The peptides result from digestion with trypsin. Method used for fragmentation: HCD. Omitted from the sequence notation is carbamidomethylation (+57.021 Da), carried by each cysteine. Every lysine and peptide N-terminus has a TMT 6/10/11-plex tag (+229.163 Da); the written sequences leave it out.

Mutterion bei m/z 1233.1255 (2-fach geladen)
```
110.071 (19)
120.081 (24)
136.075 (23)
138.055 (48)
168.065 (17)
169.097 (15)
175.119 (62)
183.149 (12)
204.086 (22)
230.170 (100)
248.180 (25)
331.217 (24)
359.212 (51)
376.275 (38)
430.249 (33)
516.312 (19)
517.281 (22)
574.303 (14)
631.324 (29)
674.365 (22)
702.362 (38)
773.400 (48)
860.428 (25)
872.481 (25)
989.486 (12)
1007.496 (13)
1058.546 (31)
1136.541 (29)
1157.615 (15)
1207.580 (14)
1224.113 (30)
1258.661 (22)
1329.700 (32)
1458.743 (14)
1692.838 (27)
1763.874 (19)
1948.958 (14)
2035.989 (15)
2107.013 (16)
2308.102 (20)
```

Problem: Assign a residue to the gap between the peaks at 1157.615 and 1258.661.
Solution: gap=101.046; residue=threonine (T); residue mass=101.048

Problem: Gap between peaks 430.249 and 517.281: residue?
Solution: Gap 87.032: serine (S), residue mass 87.032.

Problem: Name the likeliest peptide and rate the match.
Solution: EASGGAASFEATVGEVAGEVLER (prob. 99%)

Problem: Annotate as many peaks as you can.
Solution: 175.119 [y1], 516.312 [y4], 872.481 [y8], 1058.546 [y10], 1157.615 [y11], 1258.661 [y12], 1329.700 [y13], 1458.743 [y14], 1948.958 [y20], 2035.989 [y21], 2107.013 [y22], 359.212 [b1], 430.249 [b2], 517.281 [b3], 574.303 [b4], 631.324 [b5], 702.362 [b6], 773.400 [b7], 860.428 [b8], 1007.496 [b9], 1136.541 [b10], 1207.580 [b11], 1692.838 [b16], 1763.874 [b17], 989.486 [b9-H2O], 331.217 [a1], 674.365 [a6], 1224.113 [precursor-H2O(2+)], 120.081 [F immonium], 230.170 [intact tag]

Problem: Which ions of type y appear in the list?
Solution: y1, y4, y8, y10, y11, y12, y13, y14, y20, y21 and y22.

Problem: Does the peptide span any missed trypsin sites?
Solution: Zero.

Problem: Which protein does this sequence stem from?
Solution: Dynein axonemal heavy chain 7 (CHLRE_02g141606v5, A0A2K3E486), residues 3864 to 3886; it is shared, with other genes numbering 1.

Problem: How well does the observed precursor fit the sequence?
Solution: Calculation gives m/z 1233.1215, hence an error of +3.2 ppm.